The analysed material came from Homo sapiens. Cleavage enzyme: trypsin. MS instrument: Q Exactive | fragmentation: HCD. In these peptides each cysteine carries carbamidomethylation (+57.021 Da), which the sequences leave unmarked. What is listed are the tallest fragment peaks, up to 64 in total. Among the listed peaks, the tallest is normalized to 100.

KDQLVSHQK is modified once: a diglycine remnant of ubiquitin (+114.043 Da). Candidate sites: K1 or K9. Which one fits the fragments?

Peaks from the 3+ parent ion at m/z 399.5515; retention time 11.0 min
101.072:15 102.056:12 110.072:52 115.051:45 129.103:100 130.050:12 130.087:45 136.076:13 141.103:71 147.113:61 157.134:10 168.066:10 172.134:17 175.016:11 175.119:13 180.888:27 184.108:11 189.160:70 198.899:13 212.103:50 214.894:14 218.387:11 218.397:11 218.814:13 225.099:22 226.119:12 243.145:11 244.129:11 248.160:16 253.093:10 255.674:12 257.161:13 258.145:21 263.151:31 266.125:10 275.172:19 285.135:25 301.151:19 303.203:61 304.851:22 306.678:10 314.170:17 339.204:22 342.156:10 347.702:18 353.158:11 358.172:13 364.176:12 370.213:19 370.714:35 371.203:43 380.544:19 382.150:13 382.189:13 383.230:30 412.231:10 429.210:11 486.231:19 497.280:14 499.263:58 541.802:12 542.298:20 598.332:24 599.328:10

Modification site K1, peptide K(+114.04)DQLVSHQK. K1 fits y1 at 147.113, y4 at 499.263 and y5 at 598.332; the alternative, K9, fails to.

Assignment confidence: very high, 99%
Interpreted peaks:
| m/z | ion |
|---|---|
| 101.072 | imm. Q |
| 110.072 | imm. H |
| 129.103 | y1-H2O |
| 130.087 | y1-NH3 |
| 147.113 | y1 |
| 257.161 | y2-H2O |
| 258.145 | y2-NH3 |
| 275.172 | y2 |
| 347.702 | y6-NH3(2+) |
| 353.158 | int SHQ |
| 358.172 | b2 |
| 412.231 | y3 |
| 486.231 | b3 |
| 499.263 | y4 |
| 598.332 | y5 |